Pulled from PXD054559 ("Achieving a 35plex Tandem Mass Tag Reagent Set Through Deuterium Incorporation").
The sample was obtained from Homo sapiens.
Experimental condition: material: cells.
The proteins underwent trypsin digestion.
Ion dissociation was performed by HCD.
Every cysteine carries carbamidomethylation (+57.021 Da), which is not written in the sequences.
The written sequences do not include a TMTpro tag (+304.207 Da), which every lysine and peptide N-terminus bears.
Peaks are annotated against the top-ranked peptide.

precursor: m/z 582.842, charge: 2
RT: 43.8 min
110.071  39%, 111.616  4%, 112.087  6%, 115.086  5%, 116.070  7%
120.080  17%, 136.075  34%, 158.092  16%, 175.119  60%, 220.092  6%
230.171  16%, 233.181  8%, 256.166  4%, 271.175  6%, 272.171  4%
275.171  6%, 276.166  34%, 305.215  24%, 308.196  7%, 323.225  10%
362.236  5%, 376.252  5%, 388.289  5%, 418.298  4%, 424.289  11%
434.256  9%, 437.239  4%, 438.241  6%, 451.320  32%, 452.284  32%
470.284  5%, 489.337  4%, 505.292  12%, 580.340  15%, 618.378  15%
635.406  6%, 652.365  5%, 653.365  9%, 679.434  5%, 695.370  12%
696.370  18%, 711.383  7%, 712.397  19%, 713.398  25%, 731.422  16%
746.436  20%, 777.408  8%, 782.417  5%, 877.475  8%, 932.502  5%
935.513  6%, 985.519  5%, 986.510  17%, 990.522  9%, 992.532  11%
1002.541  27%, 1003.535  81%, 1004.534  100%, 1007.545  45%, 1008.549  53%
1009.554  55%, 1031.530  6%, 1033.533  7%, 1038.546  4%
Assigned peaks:
175.119	y1 +R
731.422	y6
434.256	b1 +E
505.292	b2 +A
618.378	b3 +L
746.436	b4 +Q
877.475	b5 +M
158.092	y1-NH3
271.175	y2-NH3
112.087	immonium R-NH3
305.215	whole tag
Proposed sequence: EALQMLR
Conf.: 0.98
Monoisotopic mass: 1163.6657 Da | Explained intensity: 18% | Bond coverage: 6 of 6 | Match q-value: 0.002 | Measured neutral mass: 1163.669 Da